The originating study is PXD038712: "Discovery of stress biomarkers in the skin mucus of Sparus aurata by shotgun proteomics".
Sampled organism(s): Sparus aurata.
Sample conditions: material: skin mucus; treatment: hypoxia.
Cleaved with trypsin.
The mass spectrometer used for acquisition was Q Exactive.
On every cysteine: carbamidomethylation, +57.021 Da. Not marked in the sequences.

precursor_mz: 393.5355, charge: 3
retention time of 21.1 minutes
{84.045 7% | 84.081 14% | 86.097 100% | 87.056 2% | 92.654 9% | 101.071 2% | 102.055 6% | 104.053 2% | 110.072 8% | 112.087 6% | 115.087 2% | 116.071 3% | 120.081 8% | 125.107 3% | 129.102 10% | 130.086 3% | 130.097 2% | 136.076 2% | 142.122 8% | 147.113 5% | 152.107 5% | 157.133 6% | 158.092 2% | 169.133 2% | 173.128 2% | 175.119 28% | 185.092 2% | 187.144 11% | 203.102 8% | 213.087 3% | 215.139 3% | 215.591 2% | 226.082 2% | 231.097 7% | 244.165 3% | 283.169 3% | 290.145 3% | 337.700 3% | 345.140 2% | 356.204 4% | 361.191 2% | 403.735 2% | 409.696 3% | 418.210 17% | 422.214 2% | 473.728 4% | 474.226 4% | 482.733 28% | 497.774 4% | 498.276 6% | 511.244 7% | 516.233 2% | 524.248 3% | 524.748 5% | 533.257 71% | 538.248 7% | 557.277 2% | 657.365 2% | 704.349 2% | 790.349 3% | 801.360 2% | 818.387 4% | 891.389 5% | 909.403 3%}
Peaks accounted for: {"175.12": "y1", "290.15": "y2", "361.19": "y5^2", "482.73": "y7^2", "533.26": "y8^2", "215.14": "b2", "158.09": "y1-17", "557.28": "y4-17", "704.35": "y5-17", "818.39": "y6-17", "409.70": "y6-17^2", "473.73": "y7-18^2", "524.25": "y8-18^2", "524.75": "y8-17^2", "187.14": "a2", "203.10": "int(TE-28)", "213.09": "int(TE-18)", "231.10": "int(TE)", "345.14": "int(TEN)", "84.05": "imm. E-18", "86.10": "imm. L/I", "87.06": "imm. N", "101.07": "imm. Q", "102.06": "imm. E", "112.09": "imm. R-17", "120.08": "imm. F", "474.23": "y7-18^2 M+1"}
Possible peptides:
1) LTENFRQDR 0.98
Modified residues: none
Molecular formula: C49H79N17O17
Share of listed intensity explained: 66%
Source protein: ATP-dependent 6-phosphofructokinase (PFKL, A0A671Z490)
Protein's organism: Sparus aurata
Order not shown by the fragments: E3-N4, F5-Q7